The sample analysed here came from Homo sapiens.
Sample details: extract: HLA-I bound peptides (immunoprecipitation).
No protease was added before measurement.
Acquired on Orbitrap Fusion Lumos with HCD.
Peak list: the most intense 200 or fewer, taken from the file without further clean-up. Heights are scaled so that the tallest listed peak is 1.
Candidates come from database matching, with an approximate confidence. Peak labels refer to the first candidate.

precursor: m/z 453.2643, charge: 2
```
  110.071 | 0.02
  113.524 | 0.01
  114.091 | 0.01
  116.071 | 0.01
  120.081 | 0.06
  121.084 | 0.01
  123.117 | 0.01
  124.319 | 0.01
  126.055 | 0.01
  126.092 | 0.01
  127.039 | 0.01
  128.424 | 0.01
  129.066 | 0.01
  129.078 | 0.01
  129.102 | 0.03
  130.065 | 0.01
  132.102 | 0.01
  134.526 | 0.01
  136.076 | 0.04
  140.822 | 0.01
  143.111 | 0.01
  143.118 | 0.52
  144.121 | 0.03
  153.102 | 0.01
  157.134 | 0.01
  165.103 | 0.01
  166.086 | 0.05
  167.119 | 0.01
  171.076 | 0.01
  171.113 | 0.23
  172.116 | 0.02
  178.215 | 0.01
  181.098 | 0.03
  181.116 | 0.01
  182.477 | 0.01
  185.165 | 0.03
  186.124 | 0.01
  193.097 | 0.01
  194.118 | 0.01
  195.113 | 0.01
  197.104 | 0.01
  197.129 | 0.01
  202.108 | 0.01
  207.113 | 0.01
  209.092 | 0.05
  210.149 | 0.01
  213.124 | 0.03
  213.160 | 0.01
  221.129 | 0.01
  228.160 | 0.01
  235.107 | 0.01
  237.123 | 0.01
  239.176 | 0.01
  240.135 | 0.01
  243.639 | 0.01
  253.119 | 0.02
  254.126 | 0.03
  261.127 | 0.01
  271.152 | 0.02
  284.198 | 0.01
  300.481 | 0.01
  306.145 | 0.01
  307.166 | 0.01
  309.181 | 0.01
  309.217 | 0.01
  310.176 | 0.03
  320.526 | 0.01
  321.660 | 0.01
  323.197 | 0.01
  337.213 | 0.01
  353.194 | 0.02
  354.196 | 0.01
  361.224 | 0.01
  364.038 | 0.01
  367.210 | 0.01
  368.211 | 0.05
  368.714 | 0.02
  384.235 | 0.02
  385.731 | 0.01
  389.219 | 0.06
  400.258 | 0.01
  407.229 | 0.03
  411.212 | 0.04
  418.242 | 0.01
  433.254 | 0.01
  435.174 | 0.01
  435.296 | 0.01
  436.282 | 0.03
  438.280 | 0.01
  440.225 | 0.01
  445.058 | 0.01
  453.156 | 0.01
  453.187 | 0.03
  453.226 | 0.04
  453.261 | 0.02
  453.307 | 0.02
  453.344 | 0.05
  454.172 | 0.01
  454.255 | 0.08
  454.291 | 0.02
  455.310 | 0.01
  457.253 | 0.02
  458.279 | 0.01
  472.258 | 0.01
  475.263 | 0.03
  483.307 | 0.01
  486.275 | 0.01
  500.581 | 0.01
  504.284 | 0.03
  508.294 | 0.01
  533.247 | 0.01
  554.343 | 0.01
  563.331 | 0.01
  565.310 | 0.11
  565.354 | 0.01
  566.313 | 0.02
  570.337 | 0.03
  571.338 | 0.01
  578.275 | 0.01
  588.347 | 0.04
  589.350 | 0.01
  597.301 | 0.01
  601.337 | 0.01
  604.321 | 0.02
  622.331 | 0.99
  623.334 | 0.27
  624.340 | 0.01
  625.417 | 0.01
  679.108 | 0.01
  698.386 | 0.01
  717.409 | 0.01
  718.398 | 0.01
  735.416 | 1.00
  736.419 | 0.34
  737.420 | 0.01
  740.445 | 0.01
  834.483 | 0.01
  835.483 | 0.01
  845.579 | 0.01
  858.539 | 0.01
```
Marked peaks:
735.42	y7
622.33	y6
143.12	a2
736.42	y7 isotope
623.33	y6 isotope
171.11	b2
565.31	y5
120.08	imm. F
368.21	y7(2+)
166.09	y1
185.17	internal VI-CO
144.12	a2 isotope
566.31	y5 isotope
453.26	prec(2+)
384.24	internal IGGR
253.12	y2
368.71	y7(2+) isotope
604.32	y6-H2O
172.12	b2 isotope
271.15	internal GGR
624.34	y6 2nd isotope
235.11	y2-H2O
717.41	y7-H2O
554.34	b6
834.48	y8
213.16	internal VI
835.48	y8 isotope
508.29	y4
284.20	b3
740.45	b8
737.42	y7 2nd isotope
153.10	b2-H2O
121.08	imm. F isotope
Sequence: AVIGGRVSF - almost certain
PTMs: none
Chemical formula: C41H68N12O11
Mass error: +1.1 ppm
Matched intensity: 73%
Backbone bonds with an ion: 8 of 8
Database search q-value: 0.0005
Protein match: Exportin-7 (XPO7, Q9UIA9)